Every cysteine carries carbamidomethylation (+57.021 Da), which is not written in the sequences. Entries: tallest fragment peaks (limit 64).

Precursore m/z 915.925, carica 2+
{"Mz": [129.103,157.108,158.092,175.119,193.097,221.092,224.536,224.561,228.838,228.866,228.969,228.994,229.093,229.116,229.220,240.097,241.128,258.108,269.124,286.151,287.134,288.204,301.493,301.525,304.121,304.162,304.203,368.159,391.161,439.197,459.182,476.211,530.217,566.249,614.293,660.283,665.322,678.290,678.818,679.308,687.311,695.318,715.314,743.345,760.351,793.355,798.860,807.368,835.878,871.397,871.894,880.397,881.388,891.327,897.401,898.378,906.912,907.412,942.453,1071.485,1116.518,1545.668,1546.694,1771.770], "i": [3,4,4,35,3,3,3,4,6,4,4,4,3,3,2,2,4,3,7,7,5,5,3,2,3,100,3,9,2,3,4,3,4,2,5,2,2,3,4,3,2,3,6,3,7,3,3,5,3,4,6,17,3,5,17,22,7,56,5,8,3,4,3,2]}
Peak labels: parent-NH3²⁺ 907.412, b8 1071.485, b2 286.151, y7 760.351, b2-NH3 269.124, parent-H2O²⁺ 906.912, b5 715.314, b14²⁺ iso1 871.894, b9²⁺ 614.293, b12²⁺ 807.368, b10²⁺ 678.818, b14²⁺ 871.397, y10 1116.518, b13²⁺ 835.878, internal EGA 258.108, b12-NH3²⁺ 798.860, internal EGA-H2O 240.097
Top candidate: REWNEQVEREQEGAA [99%]
Formula: C75H115N25O29; Cleavages seen: 8 of 14; Order not fixed by the main ion series: R1-E2, W3-E5, Q6-E8, Q11-E12

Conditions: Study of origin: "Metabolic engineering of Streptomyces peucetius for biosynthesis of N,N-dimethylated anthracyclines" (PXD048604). Sample origin: Streptomyces peucetius subsp. caesius. Proteolysis was carried out with trypsin. Acquisition: HCD on Q Exactive HF.